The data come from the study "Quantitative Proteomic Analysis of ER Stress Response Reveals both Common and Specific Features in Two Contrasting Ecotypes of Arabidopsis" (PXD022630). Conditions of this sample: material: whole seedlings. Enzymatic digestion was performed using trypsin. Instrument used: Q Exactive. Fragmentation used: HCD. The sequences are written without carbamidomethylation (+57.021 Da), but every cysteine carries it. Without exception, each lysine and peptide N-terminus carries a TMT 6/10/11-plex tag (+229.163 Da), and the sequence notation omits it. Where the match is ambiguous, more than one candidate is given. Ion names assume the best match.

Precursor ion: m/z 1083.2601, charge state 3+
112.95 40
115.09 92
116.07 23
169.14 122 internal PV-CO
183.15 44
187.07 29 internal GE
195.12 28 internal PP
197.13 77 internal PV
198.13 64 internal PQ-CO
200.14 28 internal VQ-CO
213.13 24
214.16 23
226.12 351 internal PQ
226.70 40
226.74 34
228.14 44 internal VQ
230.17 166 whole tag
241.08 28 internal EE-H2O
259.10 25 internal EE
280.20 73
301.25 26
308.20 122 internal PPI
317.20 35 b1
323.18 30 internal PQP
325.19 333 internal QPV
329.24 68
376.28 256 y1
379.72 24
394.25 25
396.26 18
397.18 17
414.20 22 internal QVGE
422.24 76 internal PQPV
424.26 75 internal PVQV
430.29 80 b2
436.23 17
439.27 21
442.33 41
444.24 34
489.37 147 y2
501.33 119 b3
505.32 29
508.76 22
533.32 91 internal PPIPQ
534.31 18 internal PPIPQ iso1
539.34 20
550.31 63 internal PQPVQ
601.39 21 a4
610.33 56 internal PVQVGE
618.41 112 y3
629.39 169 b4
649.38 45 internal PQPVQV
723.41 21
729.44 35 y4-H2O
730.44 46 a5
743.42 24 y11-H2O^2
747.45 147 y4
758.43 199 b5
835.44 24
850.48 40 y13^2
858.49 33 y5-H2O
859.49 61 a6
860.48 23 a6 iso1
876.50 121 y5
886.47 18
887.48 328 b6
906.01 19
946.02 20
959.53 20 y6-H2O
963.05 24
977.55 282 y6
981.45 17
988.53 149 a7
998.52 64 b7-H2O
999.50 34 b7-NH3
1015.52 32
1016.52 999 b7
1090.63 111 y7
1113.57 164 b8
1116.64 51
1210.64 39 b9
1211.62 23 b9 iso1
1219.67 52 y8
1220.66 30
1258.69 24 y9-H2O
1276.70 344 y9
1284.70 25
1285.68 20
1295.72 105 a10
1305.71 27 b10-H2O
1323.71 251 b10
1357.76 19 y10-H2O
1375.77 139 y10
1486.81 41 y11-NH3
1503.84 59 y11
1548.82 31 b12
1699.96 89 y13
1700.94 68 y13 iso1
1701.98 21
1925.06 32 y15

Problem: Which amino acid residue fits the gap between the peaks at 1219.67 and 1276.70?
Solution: Between the peaks lies a gap of 57.03, matching glycine (G), for which the residue mass is 57.02.

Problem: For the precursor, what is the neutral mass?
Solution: Evaluating 3 × (m/z − 1.00728) gives 3246.758 Da.

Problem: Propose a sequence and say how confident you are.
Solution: SLAQEEEPPIPQPVQVGEITEEELK
Assignment confidence: high, 99%
Competing matches: none

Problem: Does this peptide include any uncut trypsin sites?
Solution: No.

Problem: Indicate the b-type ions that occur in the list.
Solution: b1, b2, b3, b4, b5, b6, b7, b8, b9, b10 and b12.

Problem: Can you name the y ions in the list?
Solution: y1, y2, y3, y4, y5, y6, y7, y8, y9, y10, y11, y13 and y15.

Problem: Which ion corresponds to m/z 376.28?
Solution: The signal at m/z 376.28 corresponds to y1, namely the last residue (K), charge 1+.